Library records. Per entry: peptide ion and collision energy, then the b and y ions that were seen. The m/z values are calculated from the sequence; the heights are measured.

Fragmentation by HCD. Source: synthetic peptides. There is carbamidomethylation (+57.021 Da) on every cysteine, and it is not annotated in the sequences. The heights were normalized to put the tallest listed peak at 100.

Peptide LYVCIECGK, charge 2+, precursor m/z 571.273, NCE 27
1. (865.39,100) y7
2. (766.32,71) y6
3. (277.15,57) b2
4. (433.20,21) y7(2+)
5. (606.29,20) y5
6. (1028.45,16) y8
7. (493.21,13) y4
8. (364.16,11) y3
9. (514.73,8) y8(2+)
10. (376.22,8) b3
11. (383.66,4) y6(2+)
12. (204.13,3) y2
13. (536.25,2) b4
14. (147.11,1) y1
15. (649.34,1) b5
16. (778.38,1) b6

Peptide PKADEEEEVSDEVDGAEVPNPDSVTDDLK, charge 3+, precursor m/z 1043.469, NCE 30
1. (1200.57,100) y11
2. (989.48,43) y9
3. (1027.46,22) b9
4. (915.38,14) b17(2+)
5. (615.26,14) b11(2+)
6. (928.39,14) b8
7. (777.40,13) y7
8. (591.30,12) y5
9. (600.79,12) y11(2+)
10. (815.34,10) b15(2+)
11. (786.83,10) b14(2+)
12. (679.78,9) b12(2+)
13. (799.35,8) b7
14. (1103.52,8) y10
15. (1358.56,7) b12
16. (1299.64,7) y12
17. (1457.63,7) b13
18. (670.30,6) b6
19. (1114.49,5) b10
20. (495.24,5) y9(2+)
21. (260.20,5) y2
22. (850.86,5) b16(2+)
23. (650.33,5) y12(2+)
24. (690.37,5) y6
25. (1428.69,4) y13
26. (226.15,4) b2
27. (1229.52,4) b11
28. (147.11,4) y1
29. (490.25,2) y4
30. (541.26,2) b5
31. (412.22,2) b4
32. (1572.65,2) b14
33. (892.43,2) y8
34. (729.32,2) b13(2+)
35. (964.92,2) b18(2+)

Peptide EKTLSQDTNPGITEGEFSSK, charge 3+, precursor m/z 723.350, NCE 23
1. (576.28,100) y11(2+)
2. (884.40,95) y8
3. (654.31,47) y6
4. (1017.48,35) b9
5. (783.35,32) y7
6. (1151.56,23) y11
7. (642.83,22) b12(2+)
8. (586.28,20) b11(2+)
9. (442.70,19) y8(2+)
10. (997.48,14) y9
11. (693.35,11) b13(2+)
12. (1171.56,10) b11
13. (903.44,10) b8
14. (633.30,8) y12(2+)
15. (1054.51,8) y10
16. (509.25,7) b9(2+)
17. (1284.64,7) b12
18. (468.25,7) y4
19. (321.18,7) y3
20. (757.87,5) b14(2+)
21. (802.39,5) b7
22. (597.29,5) y5
23. (499.25,4) y9(2+)
24. (147.11,4) y1
25. (687.37,4) b6
26. (234.14,4) y2
27. (359.19,3) b3
28. (850.90,3) b16(2+)
29. (472.28,3) b4
30. (258.14,3) b2
31. (741.34,3) y14(2+)

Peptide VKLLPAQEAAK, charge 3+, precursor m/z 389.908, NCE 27
1. (357.69,100) y7(2+)
2. (418.23,97) y4
3. (546.29,81) y5
4. (617.33,63) y6
5. (289.19,58) y3
6. (454.34,58) b4
7. (147.11,52) y1
8. (218.15,44) y2
9. (714.38,36) y7
10. (228.17,23) b2
11. (622.43,21) b6
12. (276.20,21) b5(2+)
13. (341.25,21) b3
14. (534.82,14) y10(2+)
15. (311.72,6) b6(2+)
16. (273.65,6) y5(2+)
17. (827.46,4) y8
18. (414.23,4) y8(2+)
19. (750.49,4) b7
20. (375.75,4) b7(2+)
21. (940.55,2) y9
22. (227.67,2) b4(2+)
23. (879.53,1) b8
24. (440.27,1) b8(2+)
25. (145.10,1) y3(2+)

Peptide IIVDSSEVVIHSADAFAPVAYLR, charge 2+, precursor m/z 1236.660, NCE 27
1. (1417.72,100) y13
2. (1280.66,88) y12
3. (1007.57,60) y9
4. (1530.81,58) y14
5. (718.42,54) y6
6. (1193.63,50) y11
7. (843.45,50) b8
8. (942.51,49) b9
9. (1192.66,42) b11
10. (1016.53,36) y19(2+)
11. (1629.87,32) y15
12. (789.46,32) y7
13. (744.38,29) b7
14. (1465.75,28) b14
15. (1123.58,28) y21(2+)
16. (1122.59,20) y10
17. (175.12,19) y1
18. (1055.60,19) b10
19. (1279.69,19) b12
20. (936.53,17) y8
21. (1754.90,16) b17
22. (1683.86,13) b16
23. (1074.04,11) y20(2+)
24. (864.98,11) y16(2+)
25. (522.30,10) y4
26. (451.27,10) y3
27. (815.44,9) y15(2+)
28. (227.18,9) b2
29. (1728.94,9) y16
30. (615.33,8) b6
31. (1350.73,8) b13
32. (973.01,7) y18(2+)
33. (597.32,7) y11(2+)
34. (441.27,6) b4
35. (709.36,6) y13(2+)
36. (288.20,6) y2
37. (1536.79,6) b15
38. (528.30,5) b5
39. (929.50,3) y17(2+)
40. (326.24,3) b3
41. (765.91,3) y14(2+)
42. (1180.12,2) y22(2+)

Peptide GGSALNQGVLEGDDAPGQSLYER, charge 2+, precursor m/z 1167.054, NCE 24
1. (949.47,100) y8
2. (1307.59,58) y12
3. (1549.71,46) y14
4. (1436.63,29) y13
5. (1020.51,29) y9
6. (1705.80,24) y16
7. (784.39,23) b9
8. (667.34,22) y5
9. (1384.63,21) b15
10. (1026.52,19) b11
11. (467.22,18) y3
12. (1135.54,15) y10
13. (897.48,14) b10
14. (628.30,13) b7
15. (175.12,11) y1
16. (974.46,11) y18(2+)
17. (304.16,11) y2
18. (1313.60,9) b14
19. (1250.56,9) y11
20. (386.20,8) b5
21. (580.31,8) y4
22. (1648.78,7) y15
23. (500.25,7) b6
24. (273.12,6) b4
25. (1833.86,6) y17
26. (1947.90,6) y18
27. (852.42,6) y7
28. (1198.57,6) b13
29. (685.33,5) b8
30. (1031.00,4) y19(2+)
31. (917.43,4) y17(2+)
32. (1666.77,4) b18
33. (1066.52,3) y20(2+)
34. (1083.54,3) b12
35. (1110.03,3) y21(2+)
36. (795.40,2) y6
37. (853.41,2) y16(2+)
38. (1866.88,2) b20
39. (1753.80,1) b19
40. (1481.69,1) b16
41. (1538.71,1) b17
42. (775.36,1) y14(2+)

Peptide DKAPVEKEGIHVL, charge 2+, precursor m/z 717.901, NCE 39
1. (315.17,100) b3
2. (244.13,77) b2
3. (368.23,53) y3
4. (1120.64,26) y10
5. (640.33,26) b6
6. (602.82,24) b11(2+)
7. (538.33,20) y5
8. (795.47,19) y7
9. (924.51,17) y8
10. (231.17,14) y2
11. (667.38,13) y6
12. (560.82,10) y10(2+)
13. (132.10,9) y1
14. (1023.58,9) y9
15. (511.29,5) b5
16. (768.43,4) b7
17. (897.47,3) b8
18. (412.22,3) b4

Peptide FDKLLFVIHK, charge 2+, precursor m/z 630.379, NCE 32
1. (756.48,100) y6
2. (284.17,87) y2
3. (504.28,68) b4
4. (869.56,68) y7
5. (643.39,66) y5
6. (499.33,43) y8(2+)
7. (147.11,30) y1
8. (397.26,30) y3
9. (391.20,28) b3
10. (496.32,24) y4
11. (617.37,24) b5
12. (863.50,19) b7
13. (556.84,17) y9(2+)
14. (976.59,17) b8
15. (263.10,13) b2
16. (997.66,11) y8
17. (764.43,11) b6
18. (1113.65,9) b9
19. (1112.68,5) y9
20. (435.28,3) y7(2+)

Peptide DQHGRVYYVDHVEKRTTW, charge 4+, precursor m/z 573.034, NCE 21
1. (682.68,100) y16(3+)
2. (528.78,59) y8(2+)
3. (617.29,43) b10(2+)
4. (637.00,27) y15(3+)
5. (695.68,22) b17(3+)
6. (244.09,18) b2
7. (563.29,16) y4
8. (490.57,14) b12(3+)
9. (559.77,13) b9(2+)
10. (205.10,13) y1
11. (685.82,12) b11(2+)
12. (717.36,12) y11(2+)
13. (460.25,10) y7(2+)
14. (510.24,10) b8(2+)
15. (381.15,8) b3
16. (428.71,8) b7(2+)

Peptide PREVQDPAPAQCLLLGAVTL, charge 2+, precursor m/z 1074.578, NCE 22
1. (958.51,100) b18(2+)
2. (1009.03,43) b19(2+)
3. (908.97,39) b17(2+)
4. (725.36,36) b6
5. (844.94,25) b15(2+)
6. (1423.80,15) y14
7. (893.45,12) b8
8. (873.45,8) b16(2+)
9. (788.40,6) b14(2+)
10. (573.36,3) y6
11. (460.28,3) y5
12. (1255.71,3) y12
13. (383.20,2) b3
14. (610.33,2) b5
15. (731.86,2) b13(2+)

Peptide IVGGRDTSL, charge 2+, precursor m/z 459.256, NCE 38
1. (705.35,100) y7
2. (804.42,36) y8
3. (213.16,5) b2
4. (132.10,3) y1
5. (648.33,3) y6
6. (219.13,3) y2
7. (786.41,2) b8
8. (591.31,1) y5
9. (598.33,1) b6
10. (320.18,1) y3
11. (699.38,1) b7
12. (483.30,1) b5